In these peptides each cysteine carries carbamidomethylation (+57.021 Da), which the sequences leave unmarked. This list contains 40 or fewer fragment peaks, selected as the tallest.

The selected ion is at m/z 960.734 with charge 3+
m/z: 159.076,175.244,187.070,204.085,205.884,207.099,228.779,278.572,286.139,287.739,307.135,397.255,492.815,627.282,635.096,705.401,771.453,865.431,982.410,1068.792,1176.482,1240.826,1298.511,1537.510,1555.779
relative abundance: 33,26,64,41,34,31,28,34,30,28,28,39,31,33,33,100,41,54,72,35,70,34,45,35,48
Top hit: DAVNECDITEYCTGDSGQCPPNLHK (90%)
Modified residues: only the fixed ones
Intensity explained: 44%
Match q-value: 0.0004
Organism: Homo sapiens
Precursor neutral mass: 2879.180 Da
Fragment matches: a2 (159.076); b2 (187.070); b3 (286.139); y3 (397.255); y6 (705.401); y7 (865.431); y17^2 (982.410); y20^2 (1176.482)

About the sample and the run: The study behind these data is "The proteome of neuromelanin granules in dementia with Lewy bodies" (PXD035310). Biological source: Homo sapiens. For digestion, trypsin was used. Data were collected with HCD fragmentation on Orbitrap Fusion Lumos.